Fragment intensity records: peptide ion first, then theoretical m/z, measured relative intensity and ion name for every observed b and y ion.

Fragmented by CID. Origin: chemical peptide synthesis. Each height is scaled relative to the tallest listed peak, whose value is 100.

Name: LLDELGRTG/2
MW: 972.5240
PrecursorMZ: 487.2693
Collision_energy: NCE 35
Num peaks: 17
177.087 4 y2
227.175 26 b2
333.188 6 y3
342.202 11 b3
374.185 5 y7²⁺
390.210 62 y4
399.229 4 b7²⁺
430.727 3 y8²⁺
449.753 51 b8²⁺
471.245 20 b4
503.294 24 y5
584.329 27 b5
632.336 13 y6
641.350 3 b6
747.363 100 y7
797.452 15 b7
860.447 4 y8

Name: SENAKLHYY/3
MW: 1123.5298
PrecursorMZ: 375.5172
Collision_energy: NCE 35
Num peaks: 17
182.081 28 y1
217.082 17 b2
265.632 2 b5²⁺
298.147 2 y4²⁺
322.174 2 b6²⁺
331.125 5 b3
345.145 24 y2
362.195 2 y5²⁺
390.704 11 b7²⁺
397.713 6 y6²⁺
402.162 2 b4
454.735 100 y7²⁺
472.235 19 b8²⁺
482.203 3 y3
519.256 26 y8²⁺
595.287 4 y4
780.400 1 b7

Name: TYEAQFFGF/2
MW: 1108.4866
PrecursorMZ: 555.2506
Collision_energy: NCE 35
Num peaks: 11
166.086 25 y1
223.108 17 y2
370.176 17 y3
465.198 4 b4
517.245 100 y4
593.257 50 b5
645.303 12 y5
716.340 8 y6
740.325 17 b6
887.393 21 b7
944.415 33 b8

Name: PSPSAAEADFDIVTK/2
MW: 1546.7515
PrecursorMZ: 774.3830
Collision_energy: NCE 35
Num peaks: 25
248.160 1 y2
347.229 2 y3
440.214 2 b5
460.313 3 y4
511.251 3 b6
575.340 2 y5
633.814 3 y12²⁺
640.294 4 b7
682.341 100 y13²⁺
711.331 5 b8
722.408 7 y6
725.857 11 y14²⁺
826.358 4 b9
837.435 9 y7
908.472 14 y8
973.426 1 b10
1037.515 13 y9
1088.453 4 b11
1108.552 13 y10
1179.589 6 y11
1201.537 3 b12
1266.621 2 y12
1300.606 4 b13
1363.674 5 y13
1401.653 2 b14